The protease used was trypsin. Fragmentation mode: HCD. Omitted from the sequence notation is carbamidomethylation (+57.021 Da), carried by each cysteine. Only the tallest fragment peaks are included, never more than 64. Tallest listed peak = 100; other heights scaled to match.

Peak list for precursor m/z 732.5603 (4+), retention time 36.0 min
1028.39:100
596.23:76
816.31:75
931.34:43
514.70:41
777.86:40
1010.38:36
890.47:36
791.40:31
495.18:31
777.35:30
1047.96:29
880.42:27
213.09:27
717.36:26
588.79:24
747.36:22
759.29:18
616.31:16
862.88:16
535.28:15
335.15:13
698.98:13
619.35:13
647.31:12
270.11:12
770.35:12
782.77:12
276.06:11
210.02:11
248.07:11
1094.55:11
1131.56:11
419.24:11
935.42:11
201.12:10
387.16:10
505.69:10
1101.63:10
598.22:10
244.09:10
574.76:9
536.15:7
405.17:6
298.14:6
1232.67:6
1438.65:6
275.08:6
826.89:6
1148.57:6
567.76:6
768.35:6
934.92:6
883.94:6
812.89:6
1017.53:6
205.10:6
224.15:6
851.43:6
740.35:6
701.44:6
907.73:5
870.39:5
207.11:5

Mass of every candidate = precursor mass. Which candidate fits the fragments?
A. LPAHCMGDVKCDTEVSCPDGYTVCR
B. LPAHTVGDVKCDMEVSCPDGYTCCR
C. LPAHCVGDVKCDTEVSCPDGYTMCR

LPAHTVGDVKCDMEVSCPDGYTCCR, candidate B. Tally of matched b and y ions: 3 for A, 15 for B and 2 for C.

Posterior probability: 0.99
Fragment ions:
internal TV: 201.12
internal PD: 213.09
internal SC: 248.07
internal PDG: 270.11
internal CD: 276.06
y2: 335.15
b4: 419.24
y3: 495.18
y8-18(2+): 505.69
y8(2+): 514.70
internal CDME: 536.15
y4: 596.23
b6: 619.35
b12(2+): 647.31
y5: 759.29
b14-18(2+): 768.35
b14(2+): 777.35
b14(2+) M+1: 777.86
b8: 791.40
y6: 816.31
b15(2+): 826.89
b9: 890.47
y7: 931.34
y8-18: 1010.38
y8: 1028.39